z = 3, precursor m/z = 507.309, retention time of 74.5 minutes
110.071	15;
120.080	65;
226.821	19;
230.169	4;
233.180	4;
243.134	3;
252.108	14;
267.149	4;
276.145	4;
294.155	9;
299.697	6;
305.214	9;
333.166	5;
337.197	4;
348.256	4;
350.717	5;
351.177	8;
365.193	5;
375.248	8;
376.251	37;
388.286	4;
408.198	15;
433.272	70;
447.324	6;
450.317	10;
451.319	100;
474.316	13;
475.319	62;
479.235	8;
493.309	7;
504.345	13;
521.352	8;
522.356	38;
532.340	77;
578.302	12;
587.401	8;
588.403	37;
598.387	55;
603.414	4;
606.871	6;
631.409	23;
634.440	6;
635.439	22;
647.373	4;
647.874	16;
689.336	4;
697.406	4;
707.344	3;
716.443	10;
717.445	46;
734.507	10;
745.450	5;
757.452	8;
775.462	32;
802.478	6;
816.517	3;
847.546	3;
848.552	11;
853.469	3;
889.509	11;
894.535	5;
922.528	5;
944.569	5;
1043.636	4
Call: [TMTpro]-QVVSGFFK[TMTpro], probability 0.99
Intensity explained: 48%; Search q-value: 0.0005; From protein: Two-component response regulator (Bd2402, Q6MKI8); Observed mass: 1518.905 Da; Stretches of unproven order: none
Peak identities: 451.319 y_1, 598.387 y_2, 299.697 y_2++, 745.450 y_3, 802.478 y_4, 889.509 y_5, 433.272 b_1, 532.340 b_2, 631.409 b_3, 775.462 b_5, 922.528 b_6, 757.452 b_5-H2O, 504.345 a_2, 603.414 a_3, 894.535 a_6, 120.080 immonium F, 305.214 whole tag
Probable second peptide in the scan: [TMTpro]-AVLEVAGVHNVLAK[TMTpro] (4+, m/z 507.82): 475.319 b_2, 522.356 y_2, 588.403 b_3, 635.439 y_3, 717.445 b_4, 734.507 y_4, 816.517 b_5, 848.552 y_5, 944.569 b_7, 1043.636 b_8

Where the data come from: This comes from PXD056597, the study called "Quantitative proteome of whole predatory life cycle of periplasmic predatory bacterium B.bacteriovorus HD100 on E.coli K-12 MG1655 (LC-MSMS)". Material from Bdellovibrio bacteriovorus HD100 was analysed. Proteolysis: trypsin. Note that the instrument was Orbitrap Fusion Lumos.